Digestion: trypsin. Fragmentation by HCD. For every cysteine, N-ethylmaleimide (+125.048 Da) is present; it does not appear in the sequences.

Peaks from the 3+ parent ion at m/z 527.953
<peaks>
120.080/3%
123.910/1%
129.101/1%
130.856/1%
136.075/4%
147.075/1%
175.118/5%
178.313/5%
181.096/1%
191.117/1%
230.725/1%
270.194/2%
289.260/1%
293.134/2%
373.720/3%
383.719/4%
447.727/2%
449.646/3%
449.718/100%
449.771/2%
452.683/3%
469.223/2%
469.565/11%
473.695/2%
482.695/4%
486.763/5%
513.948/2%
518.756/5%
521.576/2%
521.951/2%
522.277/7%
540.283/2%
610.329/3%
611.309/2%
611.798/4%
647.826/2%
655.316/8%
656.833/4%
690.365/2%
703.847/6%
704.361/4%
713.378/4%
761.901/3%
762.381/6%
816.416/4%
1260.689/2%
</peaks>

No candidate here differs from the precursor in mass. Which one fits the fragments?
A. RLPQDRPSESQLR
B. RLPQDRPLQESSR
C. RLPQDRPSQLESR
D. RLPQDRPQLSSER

RLPQDRPSESQLR, labeled A.

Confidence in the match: 0.99
Peak assignments: {"175.118": "y1", "816.416": "y7", "486.763": "y8²⁺", "656.833": "y11²⁺", "713.378": "y12²⁺", "270.194": "b2", "610.329": "b5", "383.719": "b6²⁺", "540.283": "b9²⁺", "647.826": "b11²⁺", "704.361": "b12²⁺", "521.951": "parent-H2O³⁺", "522.277": "parent-NH3³⁺"}